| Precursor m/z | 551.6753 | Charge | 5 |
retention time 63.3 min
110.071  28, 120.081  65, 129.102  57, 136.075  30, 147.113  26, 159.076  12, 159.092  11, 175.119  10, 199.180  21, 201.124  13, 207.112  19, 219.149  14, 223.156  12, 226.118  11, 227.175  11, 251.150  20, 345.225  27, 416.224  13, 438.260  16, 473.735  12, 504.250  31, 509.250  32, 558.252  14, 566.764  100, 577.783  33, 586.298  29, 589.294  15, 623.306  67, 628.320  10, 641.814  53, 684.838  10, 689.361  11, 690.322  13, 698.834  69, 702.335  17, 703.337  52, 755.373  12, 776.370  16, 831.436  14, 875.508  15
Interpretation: HLEIFHTEFQNLLDADKNEDLGR (99%)
Mods: none; Molecular formula: C121H184N34O40; Calculated mass: 2753.3409 Da; Precursor error: -0.3 ppm; Bonds covered: 14 of 22; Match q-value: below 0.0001; Neutral mass: 2753.340 Da; Residues whose order the peaks leave open: H1-L2, E3-E8, E19-D20, L21-G22
Annotated peaks:
110.071  28 "immonium H", 120.081  65 "immonium F", 129.102  57 "n/a", 136.075  30 "n/a", 147.113  26 "n/a", 159.076  12 "n/a", 159.092  11 "n/a", 175.119  10 "y1", 199.180  21 "internal LL-CO", 201.124  13 "n/a", 207.112  19 "n/a", 219.149  14 "n/a", 223.156  12 "a2", 226.118  11 "n/a", 227.175  11 "internal LL", 251.150  20 "b2", 345.225  27 "y3", 416.224  13 "y7 2+", 438.260  16 "n/a", 473.735  12 "y8 2+", 504.250  31 "b8 2+", 509.250  32 "y9 2+", 558.252  14 "y10-NH3 2+", 566.764  100 "y10 2+", 577.783  33 "b9 2+", 586.298  29 "n/a", 589.294  15 "y5", 623.306  67 "y11 2+", 628.320  10 "n/a", 641.814  53 "b10 2+", 684.838  10 "n/a", 689.361  11 "n/a", 690.322  13 "b11-NH3 2+", 698.834  69 "b11 2+", 702.335  17 "n/a", 703.337  52 "y6", 755.373  12 "b12 2+", 776.370  16 "n/a", 831.436  14 "y7", 875.508  15 "n/a"

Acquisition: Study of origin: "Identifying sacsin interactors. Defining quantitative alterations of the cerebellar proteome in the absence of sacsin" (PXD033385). Species in the dataset: Homo sapiens and Mus musculus. Conditions of this sample: strain: C57BL/6; material: cerebellum; genotype: wild type; extract: whole tissue lysate (8 M urea); method: Orbitrap Exploris 480. Digest: trypsin. Fragmented by HCD.